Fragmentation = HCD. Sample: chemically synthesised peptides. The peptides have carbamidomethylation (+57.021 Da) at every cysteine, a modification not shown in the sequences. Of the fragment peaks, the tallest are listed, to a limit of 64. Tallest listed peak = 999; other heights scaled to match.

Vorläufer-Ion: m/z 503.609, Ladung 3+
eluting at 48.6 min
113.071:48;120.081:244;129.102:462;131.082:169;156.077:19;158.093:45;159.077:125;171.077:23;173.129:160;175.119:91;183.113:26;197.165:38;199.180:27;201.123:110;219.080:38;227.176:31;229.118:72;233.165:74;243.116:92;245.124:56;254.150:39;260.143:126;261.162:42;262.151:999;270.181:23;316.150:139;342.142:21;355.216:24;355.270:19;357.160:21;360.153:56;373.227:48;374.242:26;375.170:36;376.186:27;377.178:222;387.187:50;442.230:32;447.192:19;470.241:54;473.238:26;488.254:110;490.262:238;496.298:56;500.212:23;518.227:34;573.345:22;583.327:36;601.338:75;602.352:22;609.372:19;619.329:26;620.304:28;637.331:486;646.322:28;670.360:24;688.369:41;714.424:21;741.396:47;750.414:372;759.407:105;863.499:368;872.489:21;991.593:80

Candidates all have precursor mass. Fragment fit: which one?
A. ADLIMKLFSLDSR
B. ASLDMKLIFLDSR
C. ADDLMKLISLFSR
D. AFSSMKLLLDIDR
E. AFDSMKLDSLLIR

Choice B, ASLDMKLIFLDSR.

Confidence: 0.99
Marked peaks: 120.08 (immonium F), 131.08 (a_2), 158.09 (y_1-NH3), 159.08 (b_2), 173.13 (int. SL-CO), 175.12 (y_1), 183.11 (int. SL-H2O), 199.18 (int. LI-CO), 201.12 (int. SL), 227.18 (int. LI), 229.12 (int. LD), 233.17 (int. IF-CO), 245.12 (y_2-NH3), 254.15 (b_3-H2O), 260.14 (int. MK), 261.16 (int. IF), 262.15 (y_2), 316.15 (int. SLD), 355.27 (int. KLI), 360.15 (y_3-NH3), 373.23 (int. MKL), 374.24 (int. LIF), 375.17 (int. DMK), 376.19 (int. FLD), 377.18 (y_3), 387.19 (b_4), 447.19 (int. SLDM), 473.24 (y_4-NH3), 488.25 (int. LDMK), 490.26 (y_4), 496.30 (y_8^2), 500.21 (b_5-H2O), 518.23 (b_5), 619.33 (y_10^2), 620.30 (y_5-NH3), 637.33 (y_5), 646.32 (b_6), 741.40 (b_7-H2O), 750.41 (y_6), 759.41 (b_7), 863.50 (y_7), 872.49 (b_8), 991.59 (y_8)